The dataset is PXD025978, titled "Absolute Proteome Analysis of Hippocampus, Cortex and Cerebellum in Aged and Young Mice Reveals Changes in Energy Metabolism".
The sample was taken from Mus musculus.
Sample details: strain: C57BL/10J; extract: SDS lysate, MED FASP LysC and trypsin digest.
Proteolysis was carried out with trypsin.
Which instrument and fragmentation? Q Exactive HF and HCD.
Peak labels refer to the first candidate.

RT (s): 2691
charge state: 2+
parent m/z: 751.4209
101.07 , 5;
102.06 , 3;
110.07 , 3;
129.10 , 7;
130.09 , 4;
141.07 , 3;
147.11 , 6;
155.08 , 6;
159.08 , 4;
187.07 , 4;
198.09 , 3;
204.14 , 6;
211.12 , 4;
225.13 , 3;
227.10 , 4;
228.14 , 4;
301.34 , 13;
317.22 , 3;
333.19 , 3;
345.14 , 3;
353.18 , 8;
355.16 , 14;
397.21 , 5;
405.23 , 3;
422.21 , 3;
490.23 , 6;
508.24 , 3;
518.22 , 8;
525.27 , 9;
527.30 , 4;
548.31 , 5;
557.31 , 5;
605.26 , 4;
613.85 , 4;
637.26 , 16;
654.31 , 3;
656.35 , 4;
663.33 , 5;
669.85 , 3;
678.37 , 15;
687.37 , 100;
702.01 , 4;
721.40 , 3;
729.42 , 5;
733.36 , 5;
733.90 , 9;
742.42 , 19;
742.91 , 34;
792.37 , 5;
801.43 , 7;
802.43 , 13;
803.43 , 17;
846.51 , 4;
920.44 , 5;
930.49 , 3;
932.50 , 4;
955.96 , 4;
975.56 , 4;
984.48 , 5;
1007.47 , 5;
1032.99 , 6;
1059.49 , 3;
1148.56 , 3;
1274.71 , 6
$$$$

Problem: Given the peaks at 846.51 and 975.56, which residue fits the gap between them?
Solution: The residue mass of glutamate (E) is 129.04, which matches the gap of 129.05.

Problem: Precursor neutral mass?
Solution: 1500.827 Da, from (m/z − 1.00728) × 2.

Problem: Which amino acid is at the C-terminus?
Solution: Lysine, K.

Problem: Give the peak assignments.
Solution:
147.11,y1 +K
846.51,y7
975.56,y8 +E
1274.71,y11 +GLE
228.14,b2 +AR
527.30,b5 +GLE
656.35,b6 +E
557.31,b10(2+)
613.85,b11(2+) +L
678.37,b12(2+) +E
129.10,y1-18
130.09,y1-17
211.12,b2-17
548.31,b10-18(2+)
669.85,b12-17(2+)
742.42,p-18(2+)
742.91,p-17(2+)
102.06,Imm-E

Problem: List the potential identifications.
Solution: ARGLEESITRLEK (almost certain)